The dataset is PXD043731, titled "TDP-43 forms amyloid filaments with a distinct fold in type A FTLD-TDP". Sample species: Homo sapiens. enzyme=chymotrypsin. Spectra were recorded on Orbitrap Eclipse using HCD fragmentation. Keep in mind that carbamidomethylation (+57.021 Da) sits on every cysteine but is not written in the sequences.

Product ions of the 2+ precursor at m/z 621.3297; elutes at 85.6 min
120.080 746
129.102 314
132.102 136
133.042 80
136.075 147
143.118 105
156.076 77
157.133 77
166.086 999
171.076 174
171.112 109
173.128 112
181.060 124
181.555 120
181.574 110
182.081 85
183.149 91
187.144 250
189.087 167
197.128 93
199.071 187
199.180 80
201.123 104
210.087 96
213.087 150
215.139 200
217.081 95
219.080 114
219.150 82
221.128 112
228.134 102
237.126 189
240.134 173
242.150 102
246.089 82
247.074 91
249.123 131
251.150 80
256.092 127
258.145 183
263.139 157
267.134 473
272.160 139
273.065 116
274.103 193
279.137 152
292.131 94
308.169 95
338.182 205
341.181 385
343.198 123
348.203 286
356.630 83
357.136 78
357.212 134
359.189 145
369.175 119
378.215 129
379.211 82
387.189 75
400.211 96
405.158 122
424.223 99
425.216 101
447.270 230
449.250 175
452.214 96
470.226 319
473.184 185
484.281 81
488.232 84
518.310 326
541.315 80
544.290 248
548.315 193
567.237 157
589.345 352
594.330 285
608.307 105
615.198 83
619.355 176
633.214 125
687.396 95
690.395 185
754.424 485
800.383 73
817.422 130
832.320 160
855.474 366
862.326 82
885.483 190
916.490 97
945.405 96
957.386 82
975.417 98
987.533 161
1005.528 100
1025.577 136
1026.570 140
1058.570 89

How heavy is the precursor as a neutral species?
Evaluating 2 × (m/z − 1.00728) gives 1240.645 Da.

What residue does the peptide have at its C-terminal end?
Phenylalanine (F).

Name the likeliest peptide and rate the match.
ESGLTPIHVAAF
How sure: 99%
Lower-ranked matches: -

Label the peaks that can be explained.
120.080: F immonium
166.086: y(1)
189.087: a(2)
199.071: b(2)-H2O
217.081: b(2)
237.126: y(2)
240.134: int. SGL-H2O
242.150: int. VAA
256.092: b(3)-H2O
258.145: int. SGL
272.160: int. GLT
274.103: b(3)
308.169: int. HVA
348.203: int. PIH
359.189: a(4)
369.175: b(4)-H2O
379.211: int. HVAA
387.189: b(4)
447.270: int. PIHV
449.250: int. TPIH
470.226: b(5)-H2O
488.232: b(5)
518.310: int. PIHVA
544.290: y(5)
589.345: int. PIHVAA
754.424: y(7)
817.422: b(8)-H2O
855.474: y(8)
916.490: b(9)-H2O
987.533: b(10)-H2O
1005.528: b(10)
1025.577: y(10)
1058.570: b(11)-H2O

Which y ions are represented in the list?
y1, y2, y5, y7, y8 and y10.

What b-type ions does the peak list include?
b2, b3, b4, b5 and b10.

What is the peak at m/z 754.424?
For m/z 754.424, the assignment is y(7): the last 7 residues (PIHVAAF), charge 1+.